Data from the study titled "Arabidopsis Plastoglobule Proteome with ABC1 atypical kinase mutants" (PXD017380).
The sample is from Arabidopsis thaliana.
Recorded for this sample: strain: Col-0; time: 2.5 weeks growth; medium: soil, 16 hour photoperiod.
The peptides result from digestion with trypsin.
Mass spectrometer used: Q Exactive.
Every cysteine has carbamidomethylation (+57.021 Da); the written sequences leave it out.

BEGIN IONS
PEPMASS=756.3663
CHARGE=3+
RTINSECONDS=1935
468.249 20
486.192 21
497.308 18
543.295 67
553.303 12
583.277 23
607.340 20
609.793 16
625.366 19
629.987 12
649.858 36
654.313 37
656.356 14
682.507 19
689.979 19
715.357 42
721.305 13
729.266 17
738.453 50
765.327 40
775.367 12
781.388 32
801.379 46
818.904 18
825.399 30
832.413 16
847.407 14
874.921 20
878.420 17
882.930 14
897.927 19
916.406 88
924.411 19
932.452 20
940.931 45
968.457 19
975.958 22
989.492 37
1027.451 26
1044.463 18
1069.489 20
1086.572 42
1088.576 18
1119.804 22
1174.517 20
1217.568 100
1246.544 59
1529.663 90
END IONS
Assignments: 468.249 is y4, 583.277 is y5, 654.313 is y6, 801.379 is y7, 916.406 is y8, 1044.463 is y9, 1246.544 is y11, 1529.663 is y14, 765.327 is y14++, 497.308 is b5, 625.366 is b6, 738.453 is b7, 1027.451 is y9-NH3, 940.931 is y17-H2O++
Best hit: SPIAKQLPGESDQDFADFSSK (secure)
Elemental formula: C99H151N25O36 | Intensity explained: 41% | Bond coverage: 10 of 20 | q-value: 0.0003 | Measured neutral mass: 2266.077 Da | Stretches of unproven order: S1-K5, P8-E10, S11-D12, F18-K21